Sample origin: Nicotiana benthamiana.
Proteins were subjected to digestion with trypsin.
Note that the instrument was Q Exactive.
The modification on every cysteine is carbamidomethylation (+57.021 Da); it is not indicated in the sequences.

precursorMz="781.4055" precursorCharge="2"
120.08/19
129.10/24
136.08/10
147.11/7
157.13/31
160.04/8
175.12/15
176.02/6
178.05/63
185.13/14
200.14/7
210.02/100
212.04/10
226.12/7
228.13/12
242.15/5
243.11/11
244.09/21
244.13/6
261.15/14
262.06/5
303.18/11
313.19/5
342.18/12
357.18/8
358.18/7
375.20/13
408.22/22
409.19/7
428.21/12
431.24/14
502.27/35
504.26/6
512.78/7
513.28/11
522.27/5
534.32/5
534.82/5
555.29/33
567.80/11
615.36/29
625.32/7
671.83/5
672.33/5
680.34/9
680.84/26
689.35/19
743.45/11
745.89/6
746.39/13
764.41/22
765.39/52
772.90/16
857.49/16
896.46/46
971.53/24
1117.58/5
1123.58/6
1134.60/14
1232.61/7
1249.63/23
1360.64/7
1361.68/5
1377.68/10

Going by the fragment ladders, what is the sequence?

The precursor ion (m/z 781.4055, charge 2+) has a neutral mass of 1560.796 Da.

Reading from the C-terminal end, the y series starts at water plus a proton (19.018):
y1 175.12: +156.10 = R
y2 303.18: +128.06 = Q
y3 431.24: +128.06 = Q
y4 502.27: +71.03 = A
y5 615.36: +113.09 = L/I
y6 743.45: +128.09 = K
y7 857.49: +114.04 = N
y8 971.53: +114.04 = N
y9 1134.60: +163.07 = Y
y10 1249.63: +115.03 = D
y11 1377.68: +128.05 = Q
MH+ - last y ion: 184.12 = tentatively A + L/I, order unknown

b series (read from the N-terminus; start 1.007, a proton):
b2 185.13: +184.12 = tentatively A + L/I, order unknown
b3 313.19: +128.06 = Q
b4 428.21: +115.02 = D

Putting the steps together: [184.12]QDYNNKLAQQR. This is not a full sequence. Mass does not tell L from I, so L stands for either.

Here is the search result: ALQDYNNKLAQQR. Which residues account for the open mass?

184.12: AL, 184.121 by calculation
The whole peptide comes to 1560.801 Da, against 1560.796 measured.

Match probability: 99%
Fragment ions: imm Y at 136.08 | a2 at 157.13 | y1 at 175.12 | b2 at 185.13 | y2 at 303.18 | b3 at 313.19 | b4 at 428.21 | y3 at 431.24 | y4 at 502.27 | y9(2+) at 567.80 | y5 at 615.36 | y10(2+) at 625.32 | y11-H2O(2+) at 680.34 | y11-NH3(2+) at 680.84 | y11(2+) at 689.35 | y6 at 743.45 | y12(2+) at 745.89 | precursor-NH3(2+) at 772.90 | y7 at 857.49 | y8 at 971.53 | y9 at 1134.60 | y10 at 1249.63 | y11 at 1377.68